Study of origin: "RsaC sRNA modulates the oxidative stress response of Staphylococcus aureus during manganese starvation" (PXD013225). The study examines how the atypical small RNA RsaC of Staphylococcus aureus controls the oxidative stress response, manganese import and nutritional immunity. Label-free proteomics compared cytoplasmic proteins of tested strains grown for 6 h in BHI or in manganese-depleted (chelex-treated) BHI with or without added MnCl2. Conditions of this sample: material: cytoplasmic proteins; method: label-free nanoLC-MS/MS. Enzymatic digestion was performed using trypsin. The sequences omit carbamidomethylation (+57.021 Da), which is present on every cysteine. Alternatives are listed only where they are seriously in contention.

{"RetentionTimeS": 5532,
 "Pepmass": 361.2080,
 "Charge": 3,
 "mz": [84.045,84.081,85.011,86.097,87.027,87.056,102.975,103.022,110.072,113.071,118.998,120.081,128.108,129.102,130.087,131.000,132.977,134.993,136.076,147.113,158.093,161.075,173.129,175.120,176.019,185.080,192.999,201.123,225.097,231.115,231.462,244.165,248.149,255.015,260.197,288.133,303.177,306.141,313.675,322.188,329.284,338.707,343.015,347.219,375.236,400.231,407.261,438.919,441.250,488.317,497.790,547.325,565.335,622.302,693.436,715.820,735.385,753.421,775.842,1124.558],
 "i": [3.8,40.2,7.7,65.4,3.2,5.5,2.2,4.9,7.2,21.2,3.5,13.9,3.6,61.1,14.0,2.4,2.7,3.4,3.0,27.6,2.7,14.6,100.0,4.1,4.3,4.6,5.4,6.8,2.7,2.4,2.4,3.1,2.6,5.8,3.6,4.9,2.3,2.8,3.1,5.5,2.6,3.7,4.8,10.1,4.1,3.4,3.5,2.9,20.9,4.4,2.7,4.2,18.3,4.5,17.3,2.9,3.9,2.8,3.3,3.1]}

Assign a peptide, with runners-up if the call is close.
{"SLGMKGTFIK": 0.99}

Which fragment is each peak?
imm. K-NH3 84.081; imm. L/I 86.097; imm. F 120.081; y(1)-H2O 129.102; y(1)-NH3 130.087; y(1) 147.113; a(2) 173.129; b(2) 201.123; y(2) 260.197; y(6)-NH3^2 338.707; y(6)^2 347.219; y(3) 407.261; y(8)^2 441.250; y(9)^2 497.790; y(5)-H2O 547.325; y(5) 565.335; y(6) 693.436

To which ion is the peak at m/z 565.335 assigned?
m/z 565.335 = y(5); the last 5 residues (GTFIK), charge 1+.